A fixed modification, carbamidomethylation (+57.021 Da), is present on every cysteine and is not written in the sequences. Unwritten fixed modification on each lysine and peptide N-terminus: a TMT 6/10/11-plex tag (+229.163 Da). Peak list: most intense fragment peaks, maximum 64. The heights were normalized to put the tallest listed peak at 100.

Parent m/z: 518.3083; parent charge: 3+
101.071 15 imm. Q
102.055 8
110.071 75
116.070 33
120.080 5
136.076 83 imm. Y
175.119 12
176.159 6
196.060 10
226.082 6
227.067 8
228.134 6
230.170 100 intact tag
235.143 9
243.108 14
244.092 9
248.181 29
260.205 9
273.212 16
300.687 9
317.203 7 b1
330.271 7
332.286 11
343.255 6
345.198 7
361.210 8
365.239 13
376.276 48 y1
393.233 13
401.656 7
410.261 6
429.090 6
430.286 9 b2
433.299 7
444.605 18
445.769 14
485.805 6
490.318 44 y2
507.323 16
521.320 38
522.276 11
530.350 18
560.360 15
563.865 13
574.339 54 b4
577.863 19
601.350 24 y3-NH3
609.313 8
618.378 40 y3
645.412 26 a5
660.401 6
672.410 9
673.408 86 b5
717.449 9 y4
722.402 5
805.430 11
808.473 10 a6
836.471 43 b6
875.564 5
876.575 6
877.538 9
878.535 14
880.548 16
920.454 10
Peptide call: SISGVYVQNK (almost certain, 99%)
Modifications: only the fixed ones
Precursor error: +0.3 ppm
Share of listed intensity explained: 49%
Bonds covered: 8 of 9
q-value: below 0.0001
Protein match: Nuclear autoantigenic sperm protein (Nasp, Q66HD3)
Species: Rattus norvegicus
Neutral mass: 1551.903 Da
Order not shown by the fragments: S3-G4

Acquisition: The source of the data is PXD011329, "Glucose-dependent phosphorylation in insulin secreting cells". The sample comes from Rattus norvegicus. The sample: strain: INS-1E; material: cell lysate; medium: Krebs-Ringer bicarbonate HEPES buffer; multiplexed conditions: high glucose 16.7 mM and low glucose 2.5 mM at 5, 30 and 60 min. Peptides were produced with trypsin as the protease. The experiment used LTQ Orbitrap Elite as its mass spectrometer.